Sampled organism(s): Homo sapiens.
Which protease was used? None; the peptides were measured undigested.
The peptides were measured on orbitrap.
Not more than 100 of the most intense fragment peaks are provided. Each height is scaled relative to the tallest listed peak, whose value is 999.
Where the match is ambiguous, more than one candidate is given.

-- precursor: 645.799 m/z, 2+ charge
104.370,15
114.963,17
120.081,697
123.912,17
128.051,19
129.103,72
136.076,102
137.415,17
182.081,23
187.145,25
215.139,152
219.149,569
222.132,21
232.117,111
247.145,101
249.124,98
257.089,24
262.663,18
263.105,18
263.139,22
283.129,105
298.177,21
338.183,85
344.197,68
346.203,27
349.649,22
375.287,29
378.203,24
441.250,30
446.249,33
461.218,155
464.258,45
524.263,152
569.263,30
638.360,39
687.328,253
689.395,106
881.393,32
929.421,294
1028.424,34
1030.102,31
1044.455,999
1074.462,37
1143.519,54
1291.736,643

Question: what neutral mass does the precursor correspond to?
1289.583 Da, where the mass equals 2 times (m/z − 1.00728).

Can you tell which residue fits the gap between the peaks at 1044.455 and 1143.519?
The separation is 99.064, consistent with valine (V) at residue mass 99.068.

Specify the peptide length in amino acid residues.
Its length is 9 residues.

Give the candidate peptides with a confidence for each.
{"FVDNQYWRY": "99%"}

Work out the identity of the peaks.
F immonium 120.081; Y immonium 136.076; y1 182.081; a2 219.149; b2 247.145; y2 338.183; y3 524.263; y4 687.328; y6 929.421; y7 1044.455; y8 1143.519

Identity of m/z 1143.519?
Ion: y8. m/z: 1143.519. Corresponds to the last 8 residues (VDNQYWRY), charge 1+.

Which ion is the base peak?
What appears at m/z 1044.455 is y7, namely the last 7 residues (DNQYWRY), charge 1+.

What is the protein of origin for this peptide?
Macrophage metalloelastase (MMP12, P39900), residues 395 to 403.